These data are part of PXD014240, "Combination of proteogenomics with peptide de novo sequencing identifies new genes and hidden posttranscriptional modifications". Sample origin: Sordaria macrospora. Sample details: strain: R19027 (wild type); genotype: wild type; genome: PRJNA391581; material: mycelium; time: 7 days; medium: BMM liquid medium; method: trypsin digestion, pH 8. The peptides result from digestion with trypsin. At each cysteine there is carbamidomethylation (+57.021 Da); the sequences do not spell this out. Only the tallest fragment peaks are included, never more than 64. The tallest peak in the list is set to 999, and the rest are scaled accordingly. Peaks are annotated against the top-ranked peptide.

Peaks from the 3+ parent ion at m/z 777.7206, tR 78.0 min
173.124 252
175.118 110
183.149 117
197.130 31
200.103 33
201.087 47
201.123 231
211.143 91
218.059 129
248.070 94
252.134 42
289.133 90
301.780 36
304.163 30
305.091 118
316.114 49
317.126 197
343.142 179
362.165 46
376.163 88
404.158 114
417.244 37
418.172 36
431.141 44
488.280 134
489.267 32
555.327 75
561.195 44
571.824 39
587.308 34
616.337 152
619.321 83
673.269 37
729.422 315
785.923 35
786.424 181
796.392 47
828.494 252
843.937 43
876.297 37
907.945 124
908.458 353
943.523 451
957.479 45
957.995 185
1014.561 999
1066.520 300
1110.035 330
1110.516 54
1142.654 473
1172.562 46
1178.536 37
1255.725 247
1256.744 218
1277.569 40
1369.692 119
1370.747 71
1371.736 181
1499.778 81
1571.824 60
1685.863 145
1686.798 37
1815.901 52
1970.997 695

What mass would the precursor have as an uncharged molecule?
The value is 2330.140 Da, the product of (m/z − 1.00728) and 3.

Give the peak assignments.
y1 +R (175.118); y2 +E (304.163); y3 +L (417.244); y4 +A (488.280); y5 +Q (616.337); y6 +L (729.422); y7 +V (828.494); y8 +D (943.523); y9 +A (1014.561); y10 +K (1142.654); y10(2+) (571.824); y11 +L (1255.725); y12 +D (1370.747); y13 +E (1499.778); y14(2+) +A (785.923); y15 +D (1685.863); y16(2+) +E (907.945); y17(2+) +V (957.479); y18 +G (1970.997); b2 +IS (201.123); b4 +CG (418.172); b3-H2O (343.142); QA internal (200.103); AE internal (201.087); CG internal (218.059); SC internal (248.070); SCG internal (305.091); EDA internal (316.114); CGV internal (317.126); SCGV internal (404.158); DAED internal (431.141)

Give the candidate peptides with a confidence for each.
ISCGVEDAEDLKADVLQALER - 99%